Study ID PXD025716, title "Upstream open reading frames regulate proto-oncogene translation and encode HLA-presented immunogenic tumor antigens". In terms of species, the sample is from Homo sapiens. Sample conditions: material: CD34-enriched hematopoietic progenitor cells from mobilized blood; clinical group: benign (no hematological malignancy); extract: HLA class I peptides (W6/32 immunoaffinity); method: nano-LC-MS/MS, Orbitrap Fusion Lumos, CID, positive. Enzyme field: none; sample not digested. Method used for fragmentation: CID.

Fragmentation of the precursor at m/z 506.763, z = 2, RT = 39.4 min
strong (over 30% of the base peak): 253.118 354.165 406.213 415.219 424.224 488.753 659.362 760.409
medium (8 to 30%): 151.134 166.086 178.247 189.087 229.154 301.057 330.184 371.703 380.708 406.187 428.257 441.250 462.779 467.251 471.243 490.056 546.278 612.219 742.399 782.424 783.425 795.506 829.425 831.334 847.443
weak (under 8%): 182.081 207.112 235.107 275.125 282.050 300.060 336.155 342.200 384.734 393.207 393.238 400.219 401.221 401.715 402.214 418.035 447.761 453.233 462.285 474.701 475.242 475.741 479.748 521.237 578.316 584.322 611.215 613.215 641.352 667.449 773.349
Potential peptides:
#1 HHSLALTSF (near certain)
Explained intensity: 54%; Bonds covered: 6 of 8; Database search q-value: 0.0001; Protein match: tRNA-splicing endonuclease subunit Sen34 (TSEN34, Q9BSV6); Location: 78-86; Precursor neutral mass: 1011.511 Da
Assignments: y1 = 166.09, int(TS) = 189.09, y2-18 = 235.11, y2 = 253.12, b2 = 275.13, b6^2 = 330.18, y3-18 = 336.16, y3 = 354.17, b7-18^2 = 371.70, b7^2 = 380.71, b8-18^2 = 415.22, b8^2 = 424.22, y4 = 467.25, b4 = 475.24, b5 = 546.28, b6-18 = 641.35, b6 = 659.36, b7-18 = 742.40, b7 = 760.41, b8-18 = 829.43, b8 = 847.44